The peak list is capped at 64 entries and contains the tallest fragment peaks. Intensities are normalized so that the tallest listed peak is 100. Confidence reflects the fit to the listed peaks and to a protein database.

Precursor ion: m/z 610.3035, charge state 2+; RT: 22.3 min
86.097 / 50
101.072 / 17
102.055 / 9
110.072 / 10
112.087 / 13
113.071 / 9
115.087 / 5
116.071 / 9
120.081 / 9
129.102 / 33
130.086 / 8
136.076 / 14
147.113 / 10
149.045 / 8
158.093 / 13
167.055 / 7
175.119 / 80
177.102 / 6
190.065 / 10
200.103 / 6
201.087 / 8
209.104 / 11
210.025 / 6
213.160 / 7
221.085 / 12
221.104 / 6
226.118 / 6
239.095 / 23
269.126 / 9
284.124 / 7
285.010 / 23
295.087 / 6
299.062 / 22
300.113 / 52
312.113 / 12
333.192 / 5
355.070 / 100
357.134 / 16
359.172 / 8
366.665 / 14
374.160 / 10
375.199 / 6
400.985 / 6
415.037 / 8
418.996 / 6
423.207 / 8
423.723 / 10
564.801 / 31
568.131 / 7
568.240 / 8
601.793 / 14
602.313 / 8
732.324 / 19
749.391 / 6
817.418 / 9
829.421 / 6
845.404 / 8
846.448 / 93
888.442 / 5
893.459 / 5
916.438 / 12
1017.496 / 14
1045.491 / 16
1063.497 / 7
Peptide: [Carbamidomethyl]-C[Carbamidomethyl]RPFNLAER
Est. probability: 65%
Observed mass: 1218.592 Da
Matched peaks:
846.448	y7
175.119	y1
86.097	L/I immonium
732.324	b5
357.134	b2-NH3
1045.491	b8
366.665	b5++
1017.496	a8
601.793	precursor-NH3++
112.087	R-NH3 immonium
158.093	y1-NH3
916.438	b7
374.160	b2
190.065	a1
423.723	y7++
120.081	F immonium
817.418	a6
102.055	E immonium
423.207	b6++
201.087	int(AE)
845.404	b6
359.172	int(PFN)
375.199	y3
749.391	y6
829.421	y7-NH3

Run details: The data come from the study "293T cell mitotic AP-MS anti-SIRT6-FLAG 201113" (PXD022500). Source organism: Homo sapiens. Experimental condition: strain: HEK293T; material: cells; treatment: paclitaxel (mitotic arrest); time: mitosis; medium: DMEM with 10% fetal bovine serum; extract: anti-FLAG immunoprecipitation, in-gel digest. For digestion, trypsin was used. The measurements used Q Exactive HF as the mass spectrometer and HCD for fragmentation.